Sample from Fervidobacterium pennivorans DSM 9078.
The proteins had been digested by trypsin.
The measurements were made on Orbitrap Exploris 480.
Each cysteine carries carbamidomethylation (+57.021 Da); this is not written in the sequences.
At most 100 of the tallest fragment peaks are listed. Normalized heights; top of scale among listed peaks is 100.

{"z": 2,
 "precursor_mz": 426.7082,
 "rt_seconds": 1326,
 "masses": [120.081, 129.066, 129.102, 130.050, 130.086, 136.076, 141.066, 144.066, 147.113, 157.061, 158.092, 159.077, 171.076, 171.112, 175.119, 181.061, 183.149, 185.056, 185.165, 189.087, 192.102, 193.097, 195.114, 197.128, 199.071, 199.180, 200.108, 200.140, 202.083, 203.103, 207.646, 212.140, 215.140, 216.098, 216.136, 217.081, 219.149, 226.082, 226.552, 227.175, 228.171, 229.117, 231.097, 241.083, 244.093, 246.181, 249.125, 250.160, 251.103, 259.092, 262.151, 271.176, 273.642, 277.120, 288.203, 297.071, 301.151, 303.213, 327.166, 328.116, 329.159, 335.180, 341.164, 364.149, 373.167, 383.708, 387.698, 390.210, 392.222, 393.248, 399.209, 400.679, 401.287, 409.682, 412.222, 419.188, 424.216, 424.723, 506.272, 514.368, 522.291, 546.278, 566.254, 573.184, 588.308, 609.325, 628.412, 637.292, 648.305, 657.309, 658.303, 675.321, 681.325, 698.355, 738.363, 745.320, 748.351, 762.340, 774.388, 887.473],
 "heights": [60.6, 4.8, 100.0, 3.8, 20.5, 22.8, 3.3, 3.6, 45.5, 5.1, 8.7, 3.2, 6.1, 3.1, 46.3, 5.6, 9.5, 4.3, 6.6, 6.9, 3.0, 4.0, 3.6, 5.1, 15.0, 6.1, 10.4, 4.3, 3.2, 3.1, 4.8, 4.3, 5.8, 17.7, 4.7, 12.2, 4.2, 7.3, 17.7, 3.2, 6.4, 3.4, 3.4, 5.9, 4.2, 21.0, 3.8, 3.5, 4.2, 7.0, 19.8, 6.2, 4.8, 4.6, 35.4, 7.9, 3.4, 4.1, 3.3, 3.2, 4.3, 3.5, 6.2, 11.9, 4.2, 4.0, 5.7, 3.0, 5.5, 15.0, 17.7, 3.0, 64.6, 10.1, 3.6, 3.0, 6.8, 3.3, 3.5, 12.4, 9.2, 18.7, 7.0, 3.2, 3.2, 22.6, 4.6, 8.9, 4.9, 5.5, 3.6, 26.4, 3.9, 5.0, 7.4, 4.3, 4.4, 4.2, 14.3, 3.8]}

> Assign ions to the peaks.
y1 +K 147.113
y2 +V 246.181
y3 +F 393.248
y4 +E 522.291
y5 +S 609.325
y6 +E 738.363
b2 +NE 244.093
y1-H2O 129.102
y1-NH3 130.086
y2-H2O 228.171
b2-H2O 226.082
a2 216.098
int(SEF) 364.149
imm(F) 120.081

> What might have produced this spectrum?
{"NESEFVK": "secure"}

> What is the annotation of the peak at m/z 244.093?
At m/z 244.093: b2, corresponding to the first 2 residues (NE), charge 1+.